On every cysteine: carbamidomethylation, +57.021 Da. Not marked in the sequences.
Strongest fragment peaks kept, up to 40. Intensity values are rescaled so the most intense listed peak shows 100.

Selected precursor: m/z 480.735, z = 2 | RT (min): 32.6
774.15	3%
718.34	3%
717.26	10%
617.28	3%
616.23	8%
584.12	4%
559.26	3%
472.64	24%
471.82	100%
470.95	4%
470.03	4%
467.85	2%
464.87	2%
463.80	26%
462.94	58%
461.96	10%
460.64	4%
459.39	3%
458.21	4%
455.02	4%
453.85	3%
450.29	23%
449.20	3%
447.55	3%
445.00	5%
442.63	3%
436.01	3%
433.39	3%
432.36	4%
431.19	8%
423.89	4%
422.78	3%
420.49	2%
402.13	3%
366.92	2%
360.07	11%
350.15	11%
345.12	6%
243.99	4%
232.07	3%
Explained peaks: 232.07 is y(2) | 360.07 is y(4) | 431.19 is y(5) | 559.26 is y(6) | 616.23 is y(7) | 717.26 is y(8) | 243.99 is b(2) | 345.12 is b(3) | 402.13 is b(4) | 350.15 is y(8)-H2O++ | 584.12 is b(6)-NH3 | 471.82 is precursor-H2O++ | 617.28 is y(7) 13C | 718.34 is y(8) 13C
Potential peptides: {"WGTGQAGAGR": 0.99}
Chemical formula: C40H61N15O13
Matched intensity: 46%
Backbone bonds with an ion: 6 of 9

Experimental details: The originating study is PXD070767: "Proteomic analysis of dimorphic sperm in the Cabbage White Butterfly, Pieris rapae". The sample was taken from Pieris rapae rapae. The sample: health: wild-caught adult male. Proteolysis: trypsin. Measured on Orbitrap Fusion Lumos (CID). The fragment scans are low resolution (about ±0.5 m/z).